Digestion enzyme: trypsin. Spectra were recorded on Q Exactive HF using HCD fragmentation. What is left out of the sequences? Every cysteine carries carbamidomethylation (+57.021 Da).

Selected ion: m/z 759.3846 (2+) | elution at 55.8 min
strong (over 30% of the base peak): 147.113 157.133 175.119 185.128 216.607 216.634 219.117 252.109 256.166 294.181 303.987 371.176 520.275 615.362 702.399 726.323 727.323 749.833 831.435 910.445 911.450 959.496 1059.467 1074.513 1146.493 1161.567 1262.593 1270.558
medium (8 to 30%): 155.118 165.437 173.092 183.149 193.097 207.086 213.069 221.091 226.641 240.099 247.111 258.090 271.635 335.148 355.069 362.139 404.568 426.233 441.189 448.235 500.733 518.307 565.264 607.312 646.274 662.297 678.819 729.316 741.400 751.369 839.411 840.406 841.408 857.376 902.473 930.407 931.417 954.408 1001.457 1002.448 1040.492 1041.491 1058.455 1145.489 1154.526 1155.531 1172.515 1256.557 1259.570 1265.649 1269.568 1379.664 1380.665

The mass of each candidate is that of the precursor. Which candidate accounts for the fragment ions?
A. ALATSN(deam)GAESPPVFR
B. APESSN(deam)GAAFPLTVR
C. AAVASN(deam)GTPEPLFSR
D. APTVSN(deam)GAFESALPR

Candidate A. The matched b and y ions number 12 for A, 1 for B, 1 for C and 1 for D.

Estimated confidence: secure, 99%
Identified fragments:
157.133 → a2
175.119 → y1
185.128 → b2
256.166 → b3
294.181 → internal-PPV
426.233 → b5-H2O
518.307 → y4
615.362 → y5
702.399 → y6
831.435 → y7
902.473 → y8
959.496 → y9
1074.513 → y10
1161.567 → y11
1262.593 → y12